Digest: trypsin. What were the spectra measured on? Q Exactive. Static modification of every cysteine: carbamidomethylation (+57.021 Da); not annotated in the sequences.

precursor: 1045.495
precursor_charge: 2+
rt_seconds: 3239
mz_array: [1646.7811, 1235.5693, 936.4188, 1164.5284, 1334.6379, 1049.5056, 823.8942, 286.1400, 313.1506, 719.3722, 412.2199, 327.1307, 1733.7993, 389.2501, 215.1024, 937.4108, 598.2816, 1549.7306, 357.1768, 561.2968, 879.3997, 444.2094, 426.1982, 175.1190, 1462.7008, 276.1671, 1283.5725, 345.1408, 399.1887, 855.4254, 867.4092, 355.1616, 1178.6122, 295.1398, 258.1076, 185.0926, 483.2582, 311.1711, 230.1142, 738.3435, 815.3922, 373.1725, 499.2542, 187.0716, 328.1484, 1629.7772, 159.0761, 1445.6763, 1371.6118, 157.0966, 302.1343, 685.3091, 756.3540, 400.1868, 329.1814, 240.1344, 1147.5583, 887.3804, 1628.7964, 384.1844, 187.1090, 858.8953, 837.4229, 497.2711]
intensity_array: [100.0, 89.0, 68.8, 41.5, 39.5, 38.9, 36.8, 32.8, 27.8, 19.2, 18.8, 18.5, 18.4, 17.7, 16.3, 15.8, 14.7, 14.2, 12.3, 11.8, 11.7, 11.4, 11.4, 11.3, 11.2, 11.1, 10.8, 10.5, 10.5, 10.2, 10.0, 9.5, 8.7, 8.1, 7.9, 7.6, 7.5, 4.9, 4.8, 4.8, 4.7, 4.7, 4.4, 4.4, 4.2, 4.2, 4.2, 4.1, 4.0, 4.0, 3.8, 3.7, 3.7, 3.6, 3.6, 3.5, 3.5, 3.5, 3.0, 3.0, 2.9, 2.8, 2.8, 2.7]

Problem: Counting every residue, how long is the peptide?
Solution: Its length is 21 residues.

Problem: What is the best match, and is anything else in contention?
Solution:
  VDAASPSQVADLGCGTGDLTR, 99%

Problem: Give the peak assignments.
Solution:
y16	1646.78
y12	1235.57
y9	936.42
y11	1164.53
y13	1334.64
y10	1049.51
y16 2+	823.89
b3	286.14
PSQ internal	313.15
y7	719.37
PSQV internal	412.22
y17	1733.80
y3	389.25
b2	215.10
PSQVAD internal	598.28
y15	1549.73
b4	357.18
y5	561.30
y8	879.40
b5	444.21
b5-H2O	426.20
y1	175.12
y14	1462.70
y2	276.17
DAAS internal	345.14
b9	855.43
y17 2+	867.41
PSQ-H2O internal	295.14
DAA internal	258.11
SP internal	185.09
PSQVA internal	483.26
AAS internal	230.11
b8-H2O	738.34
DA internal	187.07
AS internal	159.08
y14-NH3	1445.68
b14	1371.61
SP-CO internal	157.10
b8	756.35
a4	329.18
a2	187.11
y17-NH3 2+	858.90
Probable second peptide in the scan: KPAEAPAATQAAAPSAGAAESPGEIEYDDFAK (3+), giving b5 497.27, y7 887.38, b13 1178.61, y11 1283.57